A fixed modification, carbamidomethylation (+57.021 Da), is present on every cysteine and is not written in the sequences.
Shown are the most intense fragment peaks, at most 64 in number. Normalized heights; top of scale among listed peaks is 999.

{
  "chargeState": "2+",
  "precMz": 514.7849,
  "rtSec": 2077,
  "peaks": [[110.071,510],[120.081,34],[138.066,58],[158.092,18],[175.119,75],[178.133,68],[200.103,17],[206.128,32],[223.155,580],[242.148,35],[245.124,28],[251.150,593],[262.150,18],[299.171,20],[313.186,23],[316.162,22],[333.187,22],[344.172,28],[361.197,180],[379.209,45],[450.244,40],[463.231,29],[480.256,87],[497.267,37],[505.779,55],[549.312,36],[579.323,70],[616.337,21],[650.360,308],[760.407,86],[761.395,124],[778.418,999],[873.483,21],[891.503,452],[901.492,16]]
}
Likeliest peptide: HLQAVFASR
P(correct): 0.99
PTMs: none; Calculated monoisotopic mass: 1027.5563 Da; Precursor mass error: -1.0 ppm; Matched intensity: 94%; Neutral mass: 1027.555 Da; Order not fixed by the main ion series: none
Fragment annotation:
175.119: y1
262.150: y2
333.187: y3
480.256: y4
579.323: y5
650.360: y6
778.418: y7
891.503: y8
251.150: b2
379.209: b3
450.244: b4
549.312: b5
158.092: y1-NH3
245.124: y2-NH3
316.162: y3-NH3
463.231: y4-NH3
760.407: y7-H2O
761.395: y7-NH3
361.197: b3-H2O
223.155: a2
505.779: precursor-H2O^2
200.103: int(QA)
242.148: int(LQ)
299.171: int(QAV)
313.186: int(LQA)
110.071: immonium H
120.081: immonium F

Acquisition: This sample is of Homo sapiens origin. The peptide ions were fragmented by HCD.